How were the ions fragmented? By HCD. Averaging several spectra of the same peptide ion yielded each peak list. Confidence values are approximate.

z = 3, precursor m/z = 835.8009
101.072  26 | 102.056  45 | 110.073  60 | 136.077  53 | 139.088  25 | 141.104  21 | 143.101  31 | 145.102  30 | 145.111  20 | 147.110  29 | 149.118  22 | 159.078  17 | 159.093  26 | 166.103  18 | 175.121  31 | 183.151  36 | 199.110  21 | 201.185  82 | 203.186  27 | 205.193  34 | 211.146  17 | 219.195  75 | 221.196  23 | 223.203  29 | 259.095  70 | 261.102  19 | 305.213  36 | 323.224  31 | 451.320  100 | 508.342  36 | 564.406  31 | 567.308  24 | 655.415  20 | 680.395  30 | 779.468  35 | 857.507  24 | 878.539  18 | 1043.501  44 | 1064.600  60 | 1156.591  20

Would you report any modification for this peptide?
Yes, record an iTRAQ 8-plex tag on the N-terminus, carbamidomethylation on C10 and an iTRAQ 8-plex tag on K17.

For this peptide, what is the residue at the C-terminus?
Lysine, K.

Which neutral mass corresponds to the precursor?
Result 2504.381 Da; calc: (m/z − 1.00728) × 3.

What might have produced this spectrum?
[iTRAQ8plex]-FDIVVADPIC[Carbamidomethyl]TLTTFGK[iTRAQ8plex] (prob. 0.99)

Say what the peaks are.
305.21 [tag ion], 451.32 [y1], 508.34 [y2], 567.31 [b2], 655.42 [y3], 680.40 [b3], 779.47 [b4], 857.51 [y5], 878.54 [b5], 1064.60 [b7]

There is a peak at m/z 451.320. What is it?
What appears at m/z 451.320 is y1, namely the last residue (K), charge 1+.

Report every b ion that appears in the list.
b2, b3, b4, b5 and b7.

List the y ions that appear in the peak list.
y1, y2, y3 and y5.